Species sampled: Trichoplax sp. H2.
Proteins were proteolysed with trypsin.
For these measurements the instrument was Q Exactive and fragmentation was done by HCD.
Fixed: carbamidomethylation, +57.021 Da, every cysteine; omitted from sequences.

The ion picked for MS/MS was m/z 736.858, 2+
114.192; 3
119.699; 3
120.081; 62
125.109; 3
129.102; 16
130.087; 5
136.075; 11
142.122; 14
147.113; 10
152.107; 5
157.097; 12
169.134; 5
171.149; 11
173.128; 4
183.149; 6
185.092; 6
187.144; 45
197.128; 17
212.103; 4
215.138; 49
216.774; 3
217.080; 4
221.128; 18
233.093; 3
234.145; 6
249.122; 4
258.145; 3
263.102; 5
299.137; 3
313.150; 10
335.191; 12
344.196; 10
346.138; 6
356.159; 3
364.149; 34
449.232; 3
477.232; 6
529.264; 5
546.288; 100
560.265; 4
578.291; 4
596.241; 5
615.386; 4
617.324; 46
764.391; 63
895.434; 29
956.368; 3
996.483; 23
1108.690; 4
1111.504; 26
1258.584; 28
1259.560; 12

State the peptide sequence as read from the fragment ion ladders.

Precursor m/z 736.858, charge 2+, neutral mass 1471.701 Da.

y ladder from the C-terminus, baseline water + proton = 19.018:
y1 147.113: +128.095 = K
y2 234.145: +87.032 = S
y3 335.191: +101.046 = T
y4 449.232: +114.041 = N
y5 546.288: +97.056 = P
y6 617.324: +71.036 = A
y7 764.391: +147.067 = F
y8 895.434: +131.043 = M
y9 996.483: +101.049 = T
y10 1111.504: +115.021 = D
y11 1258.584: +147.080 = F
MH+ minus the last y ion: 214.12 = tentatively L/I + T, order unknown

b ions: N-terminus first, starting mass one proton (1.007):
b2 215.138: +214.131 = tentatively L/I + T, order unknown
b4 477.232: +262.094 = tentatively D + F, or M + M, order unknown

That gives [214.131]FDTMFAPNTSK; these steps do not settle the rest.

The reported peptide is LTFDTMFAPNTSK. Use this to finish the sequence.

Gap 214.131 -> LT (214.132)
Calculated mass 1471.702 Da; observed 1471.701 Da.

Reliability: near certain
Fragment matches: y1 147.113 | y2 234.145 | y3 335.191 | y4 449.232 | y5 546.288 | y6 617.324 | y7 764.391 | y8 895.434 | y9 996.483 | y10 1111.504 | y11 1258.584 | b2 215.138 | b4 477.232 | y1-H2O 129.102 | y1-NH3 130.087 | y5-NH3 529.264 | b2-H2O 197.128 | b3-H2O 344.196 | b5-H2O 560.265 | a2 187.144 | int PN 212.103 | int DT 217.080 | int TF-CO 221.128 | int TM 233.093 | int TF 249.122 | int FD 263.102 | int PNT 313.150 | int TFD-H2O 346.138 | int TFD 364.149 | imm. F 120.081